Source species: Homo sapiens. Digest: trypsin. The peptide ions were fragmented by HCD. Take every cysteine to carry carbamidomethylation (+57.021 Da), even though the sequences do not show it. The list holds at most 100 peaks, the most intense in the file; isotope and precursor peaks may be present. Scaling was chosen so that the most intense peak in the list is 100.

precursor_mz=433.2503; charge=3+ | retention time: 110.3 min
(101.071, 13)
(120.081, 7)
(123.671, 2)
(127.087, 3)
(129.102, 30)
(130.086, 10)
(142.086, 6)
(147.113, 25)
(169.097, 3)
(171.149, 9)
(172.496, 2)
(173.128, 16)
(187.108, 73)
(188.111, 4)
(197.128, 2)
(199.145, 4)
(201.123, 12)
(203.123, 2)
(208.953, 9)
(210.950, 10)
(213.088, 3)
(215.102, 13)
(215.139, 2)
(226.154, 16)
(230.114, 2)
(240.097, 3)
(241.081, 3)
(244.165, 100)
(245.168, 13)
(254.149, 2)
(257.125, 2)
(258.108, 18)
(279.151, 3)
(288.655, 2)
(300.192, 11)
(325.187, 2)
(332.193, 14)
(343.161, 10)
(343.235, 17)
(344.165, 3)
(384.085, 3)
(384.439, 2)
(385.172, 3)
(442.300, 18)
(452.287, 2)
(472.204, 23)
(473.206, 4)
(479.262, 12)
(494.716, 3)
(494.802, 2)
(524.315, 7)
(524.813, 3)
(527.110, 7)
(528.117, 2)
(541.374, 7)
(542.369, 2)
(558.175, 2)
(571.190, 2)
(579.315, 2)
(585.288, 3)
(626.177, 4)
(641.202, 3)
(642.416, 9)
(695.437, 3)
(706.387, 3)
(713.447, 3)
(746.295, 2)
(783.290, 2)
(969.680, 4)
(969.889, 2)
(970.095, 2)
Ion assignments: y1 (147.113), y2 (244.165), y3 (343.235), y4 (442.300), y5 (541.374), y6 (642.416), b2 (215.102), b3 (343.161), b4 (472.204), b5 (585.288), y1-H2O (129.102), y1-NH3 (130.086), y2-H2O (226.154), a2 (187.108), int(VV-CO) (171.149), int(TV-CO) (173.128), int(VP) (197.128), int(VV) (199.145), int(TV) (201.123), int(QE-CO) (230.114), int(QE-H2O) (240.097), int(QE) (258.108), int(TVV) (300.192), imm Q (101.071), a2 isotope (188.111), y2 isotope (245.168), b3 isotope (344.165), b4 isotope (473.206)
Leading candidate: DVQEIATVVVPK (confidence 0.99)
Modified residues: none | Elemental formula: C58H100N14O19 | Calculated mass: 1296.7289 Da | Mass error: +0.1 ppm | Explained intensity: 75% | Cleavages seen: 10 of 11 | From protein: Protein LLP homolog (LLPH, Q9BRT6) | Location: 43-54 | Measured neutral mass: 1296.729 Da | Stretches of unproven order: D1-V2